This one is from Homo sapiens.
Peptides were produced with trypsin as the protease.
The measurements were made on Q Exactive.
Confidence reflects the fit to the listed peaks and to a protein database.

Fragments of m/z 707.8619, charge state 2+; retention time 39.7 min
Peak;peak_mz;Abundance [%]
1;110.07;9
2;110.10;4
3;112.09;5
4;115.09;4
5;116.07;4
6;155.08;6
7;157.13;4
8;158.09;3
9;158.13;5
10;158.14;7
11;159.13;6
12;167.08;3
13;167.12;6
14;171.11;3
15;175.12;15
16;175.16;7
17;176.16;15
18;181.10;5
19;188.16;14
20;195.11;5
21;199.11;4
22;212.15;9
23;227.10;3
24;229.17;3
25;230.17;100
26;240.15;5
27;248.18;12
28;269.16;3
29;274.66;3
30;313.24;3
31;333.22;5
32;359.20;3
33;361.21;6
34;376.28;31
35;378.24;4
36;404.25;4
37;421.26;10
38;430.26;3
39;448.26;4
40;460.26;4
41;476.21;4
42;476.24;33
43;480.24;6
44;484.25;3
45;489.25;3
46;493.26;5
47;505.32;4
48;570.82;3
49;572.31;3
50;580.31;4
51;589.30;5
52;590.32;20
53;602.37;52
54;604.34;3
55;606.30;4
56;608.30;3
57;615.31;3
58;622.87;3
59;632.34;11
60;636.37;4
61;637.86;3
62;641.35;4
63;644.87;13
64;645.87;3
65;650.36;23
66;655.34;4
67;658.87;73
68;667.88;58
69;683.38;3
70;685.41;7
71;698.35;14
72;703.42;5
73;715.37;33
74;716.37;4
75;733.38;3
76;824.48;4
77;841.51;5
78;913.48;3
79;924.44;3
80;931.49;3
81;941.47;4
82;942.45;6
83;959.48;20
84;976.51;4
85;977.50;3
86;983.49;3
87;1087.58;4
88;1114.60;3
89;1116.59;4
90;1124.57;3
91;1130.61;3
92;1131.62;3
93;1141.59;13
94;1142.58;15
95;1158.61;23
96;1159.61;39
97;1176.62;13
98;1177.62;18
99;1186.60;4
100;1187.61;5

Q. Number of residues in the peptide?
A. Residues: 7.

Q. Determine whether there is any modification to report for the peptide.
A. Yes, the peptide bears a TMT 6/10/11-plex tag on the N-terminus, phosphorylation on T4 and a TMT 6/10/11-plex tag on K7.

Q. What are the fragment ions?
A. 376.28 [y1]; 505.32 [y2]; 602.37 [y3]; 361.21 [b1]; 476.24 [b2]; 632.34 [b3]; 685.41 [y4-H3PO4]; 841.51 [y5-H3PO4]; 421.26 [y5-H3PO4++]; 615.31 [b3-NH3]; 715.37 [b4-H3PO4]; 941.47 [b6-H3PO4]; 333.22 [a1]; 604.34 [a3]; 658.87 [p-H3PO4++]; 112.09 [imm. R-NH3]; 230.17 [cleaved tag]

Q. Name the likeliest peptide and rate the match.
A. (+229.16)-MDRT(+79.97)PEK(+229.16)
Assignment confidence: 0.99